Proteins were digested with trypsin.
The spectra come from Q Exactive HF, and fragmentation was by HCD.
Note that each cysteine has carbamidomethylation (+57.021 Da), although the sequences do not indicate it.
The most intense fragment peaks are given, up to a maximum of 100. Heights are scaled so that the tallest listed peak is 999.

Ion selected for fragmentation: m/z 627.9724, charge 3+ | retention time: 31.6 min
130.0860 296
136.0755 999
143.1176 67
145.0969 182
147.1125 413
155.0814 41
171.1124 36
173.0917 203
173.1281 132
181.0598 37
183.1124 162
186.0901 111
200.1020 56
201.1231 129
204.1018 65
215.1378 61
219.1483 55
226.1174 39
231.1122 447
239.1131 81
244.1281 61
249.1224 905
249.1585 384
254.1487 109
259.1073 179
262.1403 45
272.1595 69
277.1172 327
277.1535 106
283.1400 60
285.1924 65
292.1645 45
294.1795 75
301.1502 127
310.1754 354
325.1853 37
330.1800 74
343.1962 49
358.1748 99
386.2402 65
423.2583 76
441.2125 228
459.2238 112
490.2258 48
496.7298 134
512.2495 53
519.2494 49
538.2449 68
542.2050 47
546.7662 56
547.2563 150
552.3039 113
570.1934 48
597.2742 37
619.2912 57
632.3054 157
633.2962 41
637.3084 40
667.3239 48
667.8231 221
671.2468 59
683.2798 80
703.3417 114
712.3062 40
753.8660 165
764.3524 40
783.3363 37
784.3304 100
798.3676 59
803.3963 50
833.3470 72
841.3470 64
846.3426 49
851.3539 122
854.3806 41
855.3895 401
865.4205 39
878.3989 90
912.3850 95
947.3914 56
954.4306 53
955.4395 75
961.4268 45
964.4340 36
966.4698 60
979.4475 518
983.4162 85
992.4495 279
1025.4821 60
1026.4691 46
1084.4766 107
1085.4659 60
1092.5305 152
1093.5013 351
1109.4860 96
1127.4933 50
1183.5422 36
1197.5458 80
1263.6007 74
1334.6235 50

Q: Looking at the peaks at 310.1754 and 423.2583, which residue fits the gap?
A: For a gap of 113.0829, the match is leucine or isoleucine (L/I), with residue mass 113.0841.

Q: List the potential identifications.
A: EFVTAAGITHGMDELYK
Confidence in the match: confident

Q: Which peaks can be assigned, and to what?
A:
130.0860 → y1-NH3+
136.0755 → immonium Y
143.1176 → internal GI-CO
145.0969 → internal TA-CO
147.1125 → y1+
155.0814 → internal TA-H2O
171.1124 → internal GI
173.0917 → internal TA
173.1281 → internal VT-CO
183.1124 → internal VT-H2O
200.1020 → internal AAG
201.1231 → internal VT
215.1378 → internal IT
226.1174 → internal TAA-H2O
239.1131 → internal TH
244.1281 → internal TAA
249.1224 → a2+
249.1585 → internal LY-CO
254.1487 → internal VTA-H2O
259.1073 → b2-H2O+
272.1595 → internal VTA
277.1172 → b2+
277.1535 → internal LY
292.1645 → y2-H2O+
301.1502 → internal TAAG
310.1754 → y2+
343.1962 → internal VTAA
358.1748 → b3-H2O+
423.2583 → y3+
459.2238 → b4-H2O+
496.7298 → y8++
538.2449 → y9-H2O++
547.2563 → y9++
552.3039 → y4+
632.3054 → y11++
667.3239 → y5+
667.8231 → y12++
703.3417 → y13++
753.8660 → y14++
798.3676 → y6+
803.3963 → y15++
855.3895 → y7+
992.4495 → y8+
1093.5013 → y9+
1263.6007 → y11+
1334.6235 → y12+

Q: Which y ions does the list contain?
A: y1, y2, y3, y4, y5, y6, y7, y8, y9, y11, y12, y13, y14 and y15.